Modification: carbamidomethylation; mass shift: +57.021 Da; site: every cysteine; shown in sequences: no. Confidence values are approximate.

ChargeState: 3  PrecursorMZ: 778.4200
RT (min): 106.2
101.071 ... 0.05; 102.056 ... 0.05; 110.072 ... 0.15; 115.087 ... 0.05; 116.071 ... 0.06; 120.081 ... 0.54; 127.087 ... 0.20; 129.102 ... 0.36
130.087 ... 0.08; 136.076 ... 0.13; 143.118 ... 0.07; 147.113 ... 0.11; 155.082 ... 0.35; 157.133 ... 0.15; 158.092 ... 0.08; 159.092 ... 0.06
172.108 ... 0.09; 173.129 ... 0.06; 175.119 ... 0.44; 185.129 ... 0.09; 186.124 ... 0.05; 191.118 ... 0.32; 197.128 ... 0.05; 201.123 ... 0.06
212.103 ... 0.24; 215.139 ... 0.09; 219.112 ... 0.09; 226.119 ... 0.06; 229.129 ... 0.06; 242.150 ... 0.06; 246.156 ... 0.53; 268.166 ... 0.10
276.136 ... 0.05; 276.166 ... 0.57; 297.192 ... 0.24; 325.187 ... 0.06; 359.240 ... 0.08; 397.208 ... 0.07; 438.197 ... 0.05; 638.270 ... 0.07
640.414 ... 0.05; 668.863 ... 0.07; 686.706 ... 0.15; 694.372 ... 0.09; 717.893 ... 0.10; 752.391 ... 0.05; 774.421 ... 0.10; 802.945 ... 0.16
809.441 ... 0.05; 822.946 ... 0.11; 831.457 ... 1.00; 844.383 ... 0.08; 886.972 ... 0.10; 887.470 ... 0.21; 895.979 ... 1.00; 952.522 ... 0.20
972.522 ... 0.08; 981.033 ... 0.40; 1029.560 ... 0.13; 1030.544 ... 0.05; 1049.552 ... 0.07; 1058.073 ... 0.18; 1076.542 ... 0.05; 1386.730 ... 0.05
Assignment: AFGPGLEGGLVNKANRFTVETR (0.99)
Explained intensity: 67%
Bond coverage: 11 of 21
Source protein: Filamin-C (FLNC, Q14315)
Location: 1355-1376
Residues the ladder does not order: A1-F2, G9-L10, V11-R16, F17-E20
Assignments: 175.12 y1, 276.17 y2, 752.39 y6, 717.89 y12++, 802.95 y14++, 831.46 y15++, 895.98 y16++, 952.52 y17++, 981.03 y18++, 686.71 y19+++, 1058.07 y20++, 219.11 b2, 276.14 b3, 158.09 y1-NH3, 1076.54 y9-NH3, 822.95 y15-NH3++, 886.97 y16-H2O++, 887.47 y16-NH3++, 972.52 y18-NH3++, 1049.55 y20-NH3++, 191.12 a2, 127.09 int(GP-CO), 155.08 int(GP), 173.13 int(TV-CO), 201.12 int(TV), 212.10 int(GPG), 268.17 int(PGL), 325.19 int(GPGL), 397.21 int(PGLE), 102.06 immonium E, 120.08 immonium F

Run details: The biological material was derived from Homo sapiens. The digest was prepared with trypsin. The peptide ions were fragmented by HCD.